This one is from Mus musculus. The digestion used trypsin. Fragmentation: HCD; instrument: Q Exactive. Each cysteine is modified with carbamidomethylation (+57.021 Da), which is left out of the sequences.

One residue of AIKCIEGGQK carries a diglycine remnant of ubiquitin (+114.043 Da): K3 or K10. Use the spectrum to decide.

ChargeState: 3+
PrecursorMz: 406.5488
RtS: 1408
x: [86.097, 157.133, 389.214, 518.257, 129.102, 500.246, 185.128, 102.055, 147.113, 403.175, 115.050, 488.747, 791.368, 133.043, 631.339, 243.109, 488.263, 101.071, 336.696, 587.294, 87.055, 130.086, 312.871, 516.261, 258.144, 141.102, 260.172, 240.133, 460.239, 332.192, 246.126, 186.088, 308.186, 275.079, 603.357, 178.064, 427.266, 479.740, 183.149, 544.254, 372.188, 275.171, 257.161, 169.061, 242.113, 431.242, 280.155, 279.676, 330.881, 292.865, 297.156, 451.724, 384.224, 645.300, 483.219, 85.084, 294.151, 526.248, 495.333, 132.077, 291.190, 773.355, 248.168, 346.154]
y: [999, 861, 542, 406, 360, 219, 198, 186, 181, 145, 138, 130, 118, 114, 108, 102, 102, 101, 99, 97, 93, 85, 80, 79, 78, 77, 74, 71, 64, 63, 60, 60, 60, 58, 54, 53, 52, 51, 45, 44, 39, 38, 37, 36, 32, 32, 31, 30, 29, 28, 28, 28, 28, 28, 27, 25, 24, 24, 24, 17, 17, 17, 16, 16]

There is a fit between y1 at 147.113, y5 at 518.257 and y7 at 791.368 and K3, and none between y1 at 147.113, y5 at 518.257 and y7 at 791.368 and K10. The peptide is AIK(gg)CIEGGQK, with the modification on K3.

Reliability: 0.99
Interpreted peaks: 147.113 = y1, 275.171 = y2, 332.192 = y3, 389.214 = y4, 518.257 = y5, 631.339 = y6, 791.368 = y7, 185.128 = b2, 427.266 = b3, 587.294 = b4, 294.151 = b4^2+, 129.102 = y1-H2O, 130.086 = y1-NH3, 257.161 = y2-H2O, 258.144 = y2-NH3, 372.188 = y4-NH3, 500.246 = y5-H2O, 773.355 = y7-H2O, 157.133 = a2, 87.055 = int GG-CO, 115.050 = int GG, 186.088 = int GQ, 243.109 = int GGQ, 403.175 = int K(gg)C, 516.261 = int IK(gg)C, 645.300 = int K(gg)CIE, 86.097 = imm(L/I), 101.071 = imm(Q), 102.055 = imm(E), 133.043 = imm(C(cam))